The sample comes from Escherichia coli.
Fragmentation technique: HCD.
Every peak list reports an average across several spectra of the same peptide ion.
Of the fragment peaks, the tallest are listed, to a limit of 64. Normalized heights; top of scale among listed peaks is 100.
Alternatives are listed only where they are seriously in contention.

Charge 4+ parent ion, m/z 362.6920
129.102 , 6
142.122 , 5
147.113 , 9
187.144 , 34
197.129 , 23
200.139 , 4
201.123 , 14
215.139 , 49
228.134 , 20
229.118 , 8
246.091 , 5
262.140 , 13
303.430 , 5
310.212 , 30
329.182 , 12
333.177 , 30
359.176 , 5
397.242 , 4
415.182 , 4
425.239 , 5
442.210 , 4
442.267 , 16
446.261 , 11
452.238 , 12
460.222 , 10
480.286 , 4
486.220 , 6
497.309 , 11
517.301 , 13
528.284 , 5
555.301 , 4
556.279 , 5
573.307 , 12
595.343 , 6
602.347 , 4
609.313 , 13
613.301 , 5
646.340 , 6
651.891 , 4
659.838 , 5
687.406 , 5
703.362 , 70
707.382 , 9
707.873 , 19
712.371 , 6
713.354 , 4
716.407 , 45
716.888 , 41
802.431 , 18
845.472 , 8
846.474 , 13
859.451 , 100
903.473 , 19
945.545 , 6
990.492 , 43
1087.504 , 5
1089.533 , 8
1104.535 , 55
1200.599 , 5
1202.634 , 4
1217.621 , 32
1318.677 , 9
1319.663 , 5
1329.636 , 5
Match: ITLNM[Oxidation]GVGEAIADK (99%)
Formula: C61H106N16O22S; Theoretical neutral mass: 1446.7388 Da; Protein match: Large ribosomal subunit protein uL5 (rplE, P62399); Residues: 34-47; Order not fixed by the main ion series: I1-T2, L3-N4, G6-V7, G8-E9
Annotated peaks: 859.451 y9; 703.362 y7; 215.139 b2; 187.144 a2; 310.212 b3-H2O; 333.177 y3; 197.129 b2-H2O; 228.134 internal-LN; 442.267 b4; 517.301 y5; 262.140 y2; 329.182 internal-TLN; 446.261 y4; 147.113 y1; 129.102 y1-H2O; 425.239 b4-NH3; 200.139 internal-LN-CO